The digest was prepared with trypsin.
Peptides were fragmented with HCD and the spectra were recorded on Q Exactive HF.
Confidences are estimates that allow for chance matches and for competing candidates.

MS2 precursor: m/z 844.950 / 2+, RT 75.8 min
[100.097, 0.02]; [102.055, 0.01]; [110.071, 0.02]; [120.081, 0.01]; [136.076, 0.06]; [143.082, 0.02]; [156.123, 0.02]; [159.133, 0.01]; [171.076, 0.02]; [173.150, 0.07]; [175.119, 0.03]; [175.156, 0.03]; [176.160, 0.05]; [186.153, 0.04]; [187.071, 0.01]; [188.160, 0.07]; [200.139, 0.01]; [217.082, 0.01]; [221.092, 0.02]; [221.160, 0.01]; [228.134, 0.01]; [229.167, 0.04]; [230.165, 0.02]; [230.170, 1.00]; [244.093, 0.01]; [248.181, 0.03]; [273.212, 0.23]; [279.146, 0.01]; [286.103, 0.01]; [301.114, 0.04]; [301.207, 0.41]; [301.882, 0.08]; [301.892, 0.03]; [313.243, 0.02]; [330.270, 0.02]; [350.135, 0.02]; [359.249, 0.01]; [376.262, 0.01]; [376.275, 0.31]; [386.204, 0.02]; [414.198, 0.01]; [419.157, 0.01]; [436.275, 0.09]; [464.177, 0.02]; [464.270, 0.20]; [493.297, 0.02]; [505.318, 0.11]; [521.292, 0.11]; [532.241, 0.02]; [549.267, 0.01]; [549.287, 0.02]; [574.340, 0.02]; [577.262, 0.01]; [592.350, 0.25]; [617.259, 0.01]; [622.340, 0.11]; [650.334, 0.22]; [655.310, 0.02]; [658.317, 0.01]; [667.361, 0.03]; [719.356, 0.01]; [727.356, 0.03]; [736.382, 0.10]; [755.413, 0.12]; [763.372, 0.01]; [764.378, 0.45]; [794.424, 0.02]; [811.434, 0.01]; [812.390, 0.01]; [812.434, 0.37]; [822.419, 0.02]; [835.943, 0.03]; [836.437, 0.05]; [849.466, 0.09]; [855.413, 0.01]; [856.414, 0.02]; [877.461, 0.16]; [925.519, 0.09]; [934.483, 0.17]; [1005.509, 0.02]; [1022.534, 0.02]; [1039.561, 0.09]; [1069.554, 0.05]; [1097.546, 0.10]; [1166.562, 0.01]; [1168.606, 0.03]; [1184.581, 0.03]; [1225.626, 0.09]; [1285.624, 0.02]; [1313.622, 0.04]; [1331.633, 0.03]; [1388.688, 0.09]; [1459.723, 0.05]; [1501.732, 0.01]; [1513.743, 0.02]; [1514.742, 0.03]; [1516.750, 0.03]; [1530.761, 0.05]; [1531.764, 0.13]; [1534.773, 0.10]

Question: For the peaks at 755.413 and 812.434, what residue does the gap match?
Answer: For a gap of 57.021, the match is glycine (G), with residue mass 57.021.

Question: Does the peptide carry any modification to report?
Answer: Yes. Modification list: a TMT 6/10/11-plex tag on the N-terminus and a TMT 6/10/11-plex tag on K11.

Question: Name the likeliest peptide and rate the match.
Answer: [+229.1629]-AYGENIGYSEK[+229.1629], probability 99%

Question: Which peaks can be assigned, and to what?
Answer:
y1 376.275
y2 505.318
y3 592.350
y4 755.413
y5 812.434
y6 925.519
y7 1039.561
y8 1168.606
y9 1225.626
y10 1388.688
b1 301.207
b2 464.270
b3 521.292
b4 650.334
b5 764.378
b6 877.461
b7 934.483
b8 1097.546
b9 1184.581
b10 1313.622
y1-NH3 359.249
y3-H2O 574.340
y5-H2O 794.424
y7-NH3 1022.534
b9-H2O 1166.562
a1 273.212
a2 436.275
a3 493.297
a4 622.340
a5 736.382
a6 849.466
a8 1069.554
a10 1285.624
parent-H2O++ 835.943
parent-NH3++ 836.437
int. GE 187.071
int. NI-CO 200.139
int. SE 217.082
int. YG 221.092
int. NI 228.134
int. EN 244.093
int. GEN 301.114
int. YGE 350.135
int. GENI 414.198
int. YGEN 464.177
imm(E) 102.055
imm(Y) 136.076
tag ion 230.170

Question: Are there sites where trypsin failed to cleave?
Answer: None present.

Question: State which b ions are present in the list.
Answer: b1, b2, b3, b4, b5, b6, b7, b8, b9 and b10.

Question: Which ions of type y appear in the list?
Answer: y1, y2, y3, y4, y5, y6, y7, y8, y9 and y10.